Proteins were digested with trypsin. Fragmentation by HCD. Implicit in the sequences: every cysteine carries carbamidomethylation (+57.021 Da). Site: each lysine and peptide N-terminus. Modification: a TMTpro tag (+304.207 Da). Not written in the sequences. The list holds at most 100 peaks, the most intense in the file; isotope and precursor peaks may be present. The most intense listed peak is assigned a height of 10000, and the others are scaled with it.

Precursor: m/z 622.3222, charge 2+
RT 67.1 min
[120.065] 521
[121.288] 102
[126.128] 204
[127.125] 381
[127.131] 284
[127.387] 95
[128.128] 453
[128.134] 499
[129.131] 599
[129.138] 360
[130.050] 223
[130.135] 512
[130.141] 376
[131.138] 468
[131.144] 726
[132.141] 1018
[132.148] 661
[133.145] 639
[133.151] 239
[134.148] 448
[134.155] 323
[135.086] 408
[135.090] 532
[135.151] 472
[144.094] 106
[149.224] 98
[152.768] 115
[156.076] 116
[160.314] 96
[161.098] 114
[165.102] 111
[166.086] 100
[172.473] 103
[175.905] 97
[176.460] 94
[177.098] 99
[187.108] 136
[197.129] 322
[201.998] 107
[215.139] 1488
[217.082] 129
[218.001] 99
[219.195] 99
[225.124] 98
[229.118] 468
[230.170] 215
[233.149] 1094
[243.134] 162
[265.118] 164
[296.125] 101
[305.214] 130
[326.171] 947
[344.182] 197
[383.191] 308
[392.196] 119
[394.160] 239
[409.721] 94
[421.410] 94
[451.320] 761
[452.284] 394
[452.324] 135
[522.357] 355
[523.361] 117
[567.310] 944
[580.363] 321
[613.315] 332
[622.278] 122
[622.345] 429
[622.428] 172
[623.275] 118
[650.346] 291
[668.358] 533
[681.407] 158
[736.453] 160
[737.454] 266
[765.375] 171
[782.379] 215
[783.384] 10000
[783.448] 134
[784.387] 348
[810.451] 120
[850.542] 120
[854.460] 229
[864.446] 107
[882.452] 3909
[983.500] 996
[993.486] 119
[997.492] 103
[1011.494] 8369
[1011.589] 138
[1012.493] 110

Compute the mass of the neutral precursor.
The neutral mass is 1242.630 Da, from (m/z − 1.00728) × 2.

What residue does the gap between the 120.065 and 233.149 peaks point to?
Subtraction gives 113.084, which matches the residue mass of leucine or isoleucine (L/I) (113.084).

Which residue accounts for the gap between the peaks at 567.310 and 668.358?
Peak-to-peak difference 101.048; matches threonine (T), residue mass 101.048.

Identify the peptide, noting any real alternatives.
FDTDVELT
Chance of being right: 99%
Lower-ranked matches: -

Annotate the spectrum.
| m/z | ion |
|---|---|
| 120.065 | y1 |
| 126.128 | reporter |
| 127.125 | reporter |
| 127.131 | reporter |
| 128.128 | reporter |
| 128.134 | reporter |
| 129.131 | reporter |
| 129.138 | reporter |
| 130.135 | reporter |
| 130.141 | reporter |
| 131.138 | reporter |
| 131.144 | reporter |
| 132.141 | reporter |
| 132.148 | reporter |
| 133.145 | reporter |
| 133.151 | reporter |
| 134.148 | reporter |
| 134.155 | reporter |
| 135.151 | reporter |
| 215.139 | y2-H2O |
| 217.082 | int. DT |
| 225.124 | int. EL-H2O |
| 229.118 | int. VE |
| 233.149 | y2 |
| 243.134 | int. EL |
| 305.214 | cleaved tag |
| 344.182 | y3-H2O |
| 452.284 | b1 |
| 567.310 | b2 |
| 613.315 | precursor-H2O^2 |
| 650.346 | b3-H2O |
| 668.358 | b3 |
| 765.375 | b4-H2O |
| 783.384 | b4 |
| 784.387 | b4 isotope |
| 854.460 | a5 |
| 864.446 | b5-H2O |
| 882.452 | b5 |
| 983.500 | a6 |
| 993.486 | b6-H2O |
| 1011.494 | b6 |
| 1012.493 | b6 isotope |

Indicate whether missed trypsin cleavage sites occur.
The peptide contains none.

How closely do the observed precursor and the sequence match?
The theoretical m/z is 622.3225, which gives an error of -0.5 ppm.

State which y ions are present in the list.
y1 and y2.

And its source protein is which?
Cytoplasmic aconitate hydratase (Aco1, P28271), residues 865 to 872.